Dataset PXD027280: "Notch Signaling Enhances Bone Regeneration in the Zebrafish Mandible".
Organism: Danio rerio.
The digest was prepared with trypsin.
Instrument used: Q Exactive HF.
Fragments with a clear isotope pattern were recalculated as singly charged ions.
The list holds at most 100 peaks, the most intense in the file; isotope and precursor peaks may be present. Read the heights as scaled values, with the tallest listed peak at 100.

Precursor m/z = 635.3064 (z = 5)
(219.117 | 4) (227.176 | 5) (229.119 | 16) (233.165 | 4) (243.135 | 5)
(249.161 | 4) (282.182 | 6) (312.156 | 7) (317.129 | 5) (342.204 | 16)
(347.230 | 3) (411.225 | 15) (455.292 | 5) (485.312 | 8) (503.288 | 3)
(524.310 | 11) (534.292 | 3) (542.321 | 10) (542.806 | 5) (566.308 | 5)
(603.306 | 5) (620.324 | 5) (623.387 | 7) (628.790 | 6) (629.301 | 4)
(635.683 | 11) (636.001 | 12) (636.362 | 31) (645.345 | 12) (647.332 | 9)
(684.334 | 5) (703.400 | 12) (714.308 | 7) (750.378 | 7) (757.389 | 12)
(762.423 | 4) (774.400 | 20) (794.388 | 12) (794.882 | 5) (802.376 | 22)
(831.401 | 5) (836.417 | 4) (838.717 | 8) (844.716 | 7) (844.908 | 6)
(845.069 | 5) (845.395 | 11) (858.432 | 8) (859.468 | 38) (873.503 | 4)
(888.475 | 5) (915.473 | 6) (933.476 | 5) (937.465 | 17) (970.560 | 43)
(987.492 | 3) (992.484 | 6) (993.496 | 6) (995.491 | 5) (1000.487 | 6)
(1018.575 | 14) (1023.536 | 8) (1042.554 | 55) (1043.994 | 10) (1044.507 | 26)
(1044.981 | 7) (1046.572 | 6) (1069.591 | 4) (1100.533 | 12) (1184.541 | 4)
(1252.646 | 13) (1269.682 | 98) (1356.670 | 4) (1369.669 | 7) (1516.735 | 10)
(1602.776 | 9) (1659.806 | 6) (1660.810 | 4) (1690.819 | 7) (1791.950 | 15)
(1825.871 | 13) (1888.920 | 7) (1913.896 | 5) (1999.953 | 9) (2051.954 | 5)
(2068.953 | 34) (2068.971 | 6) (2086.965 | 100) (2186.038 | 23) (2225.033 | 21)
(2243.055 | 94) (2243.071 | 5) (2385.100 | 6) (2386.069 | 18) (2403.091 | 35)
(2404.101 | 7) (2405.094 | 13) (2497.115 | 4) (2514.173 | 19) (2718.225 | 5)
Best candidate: IVELSVEC[Carbamidomethyl]GVSSSHTAFIC[Carbamidomethyl]THTHSGETVK
ID confidence: confident, 99%
Competing matches: none close
PTMs: carbamidomethylation on C8 and carbamidomethylation on C19 | Molecular formula: C134H214N38O47S2 | Precursor error: -0.3 ppm | Matched intensity: 43% | Bond coverage: 20 of 28 | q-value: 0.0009 | Organism: Danio rerio | Order not shown by the fragments: I1-E3, C19-T20, S24-E26, T27-K29
Peak identities:
2086.965 y19
2243.055 y21
2403.091 y22
2068.953 y19-18
2186.038 y20
2225.033 y21-18
2386.069 y22-17
342.204 b3
229.119 int(VE)
1825.871 y16
2405.094 y22 2nd isotope
794.388 y14^2+
757.389 y7
524.310 b5-18
1516.735 y13
542.321 b5
1043.994 y19^2+
1999.953 y18
858.432 y8
623.387 b6-18
844.716 y23^3+
1369.669 y12
2404.101 y22 isotope
844.908 y15^2+
1000.487 y18^2+
2385.100 y22-18
628.790 y11^2+
2718.225 y25
620.324 y6
995.491 y9
455.292 b4
603.306 y6-17
243.135 int(EL)
317.129 int(C[Carbamidomethyl]GV)
987.492 b9
347.230 y3